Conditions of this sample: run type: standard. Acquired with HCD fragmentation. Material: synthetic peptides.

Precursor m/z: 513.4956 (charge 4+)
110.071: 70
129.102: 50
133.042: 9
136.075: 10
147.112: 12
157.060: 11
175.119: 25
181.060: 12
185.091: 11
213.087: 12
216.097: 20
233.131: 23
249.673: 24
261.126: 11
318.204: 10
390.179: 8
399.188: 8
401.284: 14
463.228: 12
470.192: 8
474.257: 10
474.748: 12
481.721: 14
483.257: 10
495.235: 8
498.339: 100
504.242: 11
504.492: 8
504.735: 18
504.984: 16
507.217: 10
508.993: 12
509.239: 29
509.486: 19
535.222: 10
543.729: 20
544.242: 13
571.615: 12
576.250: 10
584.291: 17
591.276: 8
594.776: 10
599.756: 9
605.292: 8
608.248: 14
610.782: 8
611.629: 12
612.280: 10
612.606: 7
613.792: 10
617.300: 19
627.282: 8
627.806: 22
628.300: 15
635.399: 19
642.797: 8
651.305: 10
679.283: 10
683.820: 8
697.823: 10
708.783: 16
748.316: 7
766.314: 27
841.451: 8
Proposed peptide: SNHRNSTSSDQSDHPLLR
Match confidence: confident
Share of listed intensity explained: 54%
Order not shown by the fragments: S1-N2, N5-T7, S9-D10, Q11-D13
Peak annotations: 175.119 y1+ | 401.284 y3+ | 498.339 y4+ | 249.673 y4++ | 635.399 y5+ | 318.204 y5++ | 483.257 y8++ | 584.291 y10++ | 627.806 y11++ | 571.615 y15+++ | 617.300 y16+++ | 463.228 y16++++ | 495.235 b4+ | 399.188 b7++ | 543.729 b10++ | 708.783 b13++ | 474.257 y8-H2O++ | 474.748 y8-NH3++ | 591.276 b5-H2O+ | 679.283 b6-NH3+ | 390.179 b7-H2O++ | 535.222 b10-NH3++ | 508.993 p-H2O++++ | 509.239 p-NH3++++ | 216.097 int. QS | 110.071 imm(H) | 509.486 p-NH3++++ 13C